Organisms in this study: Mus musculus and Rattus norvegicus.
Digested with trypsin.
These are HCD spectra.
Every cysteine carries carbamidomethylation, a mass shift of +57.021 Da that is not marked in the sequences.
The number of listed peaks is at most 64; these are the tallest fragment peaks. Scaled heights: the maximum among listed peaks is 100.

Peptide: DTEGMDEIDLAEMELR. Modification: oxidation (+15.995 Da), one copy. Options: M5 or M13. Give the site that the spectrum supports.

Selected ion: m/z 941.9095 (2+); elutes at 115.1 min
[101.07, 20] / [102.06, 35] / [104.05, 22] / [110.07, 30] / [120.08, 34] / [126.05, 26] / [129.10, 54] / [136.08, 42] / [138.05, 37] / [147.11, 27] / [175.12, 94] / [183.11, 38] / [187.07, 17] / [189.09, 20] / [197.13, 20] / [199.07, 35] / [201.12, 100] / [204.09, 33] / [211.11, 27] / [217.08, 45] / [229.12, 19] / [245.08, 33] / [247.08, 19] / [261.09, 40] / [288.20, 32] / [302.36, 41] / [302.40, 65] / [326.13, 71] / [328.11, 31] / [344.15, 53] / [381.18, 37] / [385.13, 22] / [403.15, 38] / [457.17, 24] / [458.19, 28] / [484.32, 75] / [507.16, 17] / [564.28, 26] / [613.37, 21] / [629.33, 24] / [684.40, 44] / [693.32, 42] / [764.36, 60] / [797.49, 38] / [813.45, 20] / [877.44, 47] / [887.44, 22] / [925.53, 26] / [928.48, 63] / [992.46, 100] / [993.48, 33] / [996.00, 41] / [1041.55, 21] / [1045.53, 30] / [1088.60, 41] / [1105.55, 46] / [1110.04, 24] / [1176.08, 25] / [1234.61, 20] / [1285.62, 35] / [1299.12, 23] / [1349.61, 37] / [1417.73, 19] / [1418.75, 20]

The position is M13, as in DTEGMDEIDLAEM[Oxidation]ELR. What is seen for y6 at 764.36, y7 at 877.44 and y8 at 992.46 fits M13 and does not fit M5.

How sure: 0.99
Ions assigned: 102.06: imm. E, 104.05: imm. M, 175.12: y1, 189.09: a2, 199.07: b2-H2O, 217.08: b2, 288.20: y2, 328.11: b3-H2O, 385.13: b4-H2O, 403.15: b4, 564.28: y4, 629.33: y5-CH4SO, 693.32: y5, 764.36: y6, 813.45: y7-CH4SO, 877.44: y7, 928.48: y8-CH4SO, 992.46: y8, 993.48: y8 iso1, 1041.55: y9-CH4SO, 1105.55: y9, 1234.61: y10, 1285.62: y11-CH4SO, 1349.61: y11
Apparently also in the isolation window: EVDMMEVSLQDESDKYQLAEPVIR (3+, m/z 942.12): 229.12: b2, 344.15: b3, 484.32: y4, 613.37: y5, 684.40: y6, 797.49: y7, 1088.60: y9, 1418.75: y12